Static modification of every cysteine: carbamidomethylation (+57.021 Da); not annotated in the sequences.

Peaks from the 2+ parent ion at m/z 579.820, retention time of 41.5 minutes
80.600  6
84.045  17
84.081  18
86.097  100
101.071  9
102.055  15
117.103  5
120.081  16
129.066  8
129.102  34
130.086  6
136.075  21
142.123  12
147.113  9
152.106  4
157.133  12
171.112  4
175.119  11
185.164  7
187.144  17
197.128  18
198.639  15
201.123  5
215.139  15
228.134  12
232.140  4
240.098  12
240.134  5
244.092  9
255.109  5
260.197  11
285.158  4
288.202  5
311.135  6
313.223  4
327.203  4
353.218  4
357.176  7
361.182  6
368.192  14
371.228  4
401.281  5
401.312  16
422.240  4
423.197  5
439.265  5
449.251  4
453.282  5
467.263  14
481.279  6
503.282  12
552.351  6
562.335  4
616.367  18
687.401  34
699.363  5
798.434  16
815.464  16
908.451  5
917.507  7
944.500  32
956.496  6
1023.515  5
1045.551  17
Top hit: LTEQALNELK (prob. 99%)
Chemical formula: C50H87N13O18
Theoretical neutral mass: 1157.6292 Da
Matched intensity: 60%
Bonds covered: 8 of 9
Residues whose order the peaks leave open: N7-E8
Peak assignments:
80.600  6 = none
84.045  17 = imm(E-H2O)
84.081  18 = imm(K-NH3)
86.097  100 = imm(L/I)
101.071  9 = imm(Q)
102.055  15 = imm(E)
117.103  5 = none
120.081  16 = none
129.066  8 = none
129.102  34 = y1-H2O
130.086  6 = y1-NH3
136.075  21 = none
142.123  12 = none
147.113  9 = y1
152.106  4 = none
157.133  12 = none
171.112  4 = none
175.119  11 = none
185.164  7 = none
187.144  17 = a2
197.128  18 = b2-H2O
198.639  15 = none
201.123  5 = none
215.139  15 = b2
228.134  12 = int(LN)
232.140  4 = none
240.098  12 = none
240.134  5 = none
244.092  9 = int(NE)
255.109  5 = none
260.197  11 = y2
285.158  4 = none
288.202  5 = none
311.135  6 = none
313.223  4 = none
327.203  4 = none
353.218  4 = none
357.176  7 = int(LNE)
361.182  6 = none
368.192  14 = none
371.228  4 = y3-H2O
401.281  5 = none
401.312  16 = none
422.240  4 = none
423.197  5 = none
439.265  5 = none
449.251  4 = none
453.282  5 = none
467.263  14 = none
481.279  6 = none
503.282  12 = y4
552.351  6 = none
562.335  4 = none
616.367  18 = y5
687.401  34 = y6
699.363  5 = none
798.434  16 = y7-NH3
815.464  16 = y7
908.451  5 = none
917.507  7 = none
944.500  32 = y8
956.496  6 = none
1023.515  5 = none
1045.551  17 = y9

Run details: The sample was sourced from Schistosoma mansoni. Conditions of this sample: material: esophageal fragment of adult worm; time: adult, 45 days after mouse infection. The protease used was trypsin. Analysis was carried out on Q Exactive HF.